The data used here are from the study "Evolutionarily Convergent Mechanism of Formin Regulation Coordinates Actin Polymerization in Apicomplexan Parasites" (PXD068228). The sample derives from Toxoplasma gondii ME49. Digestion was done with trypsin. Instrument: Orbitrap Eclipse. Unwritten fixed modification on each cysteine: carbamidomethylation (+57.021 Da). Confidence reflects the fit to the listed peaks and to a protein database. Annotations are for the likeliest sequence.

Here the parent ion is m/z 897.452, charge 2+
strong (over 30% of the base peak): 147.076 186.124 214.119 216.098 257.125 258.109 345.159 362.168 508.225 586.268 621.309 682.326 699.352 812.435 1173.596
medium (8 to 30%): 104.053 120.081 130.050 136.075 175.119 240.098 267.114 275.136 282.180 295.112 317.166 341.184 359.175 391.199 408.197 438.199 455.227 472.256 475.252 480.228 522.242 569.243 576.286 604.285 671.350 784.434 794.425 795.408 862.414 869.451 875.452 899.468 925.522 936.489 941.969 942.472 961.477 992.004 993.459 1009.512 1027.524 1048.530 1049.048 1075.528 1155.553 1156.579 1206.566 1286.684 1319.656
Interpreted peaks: 345.159 b_3, 214.119 b_2, 1173.596 y_11, 147.076 y_1, 508.225 b_4, 186.124 a_2, 216.098 int(SQ), 586.268 int(PSGVNM), 258.109 y_2-NH3, 257.125 y_2-H2O, 362.168 y_3, 621.309 b_5, 295.112 int(MY), 130.050 y_1-NH3, 455.227 int(PSGVN), 1206.566 b_11, 1319.656 b_12, 275.136 y_2, 1075.528 b_10, 475.252 y_4, 1286.684 y_12, 1156.579 y_11-NH3, 359.175 int(NML), 136.075 immonium Y, 604.285 b_5-NH3, 104.053 immonium M, 341.184 int(PSGV), 267.114 int(MY-CO), 961.477 b_9, 317.166 a_3, 480.228 a_4, 862.414 b_8, 408.197 int(MYL)
Shortlist:
1) NVMYLPSGVNMLLSQQ (confident, 99%)
PTMs: none
Elemental formula: C78H128N20O24S2
Monoisotopic mass: 1792.8852 Da
Share of listed intensity explained: 65%
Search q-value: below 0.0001
Protein's organism: Toxoplasma gondii
Neutral mass: 1792.889 Da
Stretches of unproven order: N1-V2, P6-G8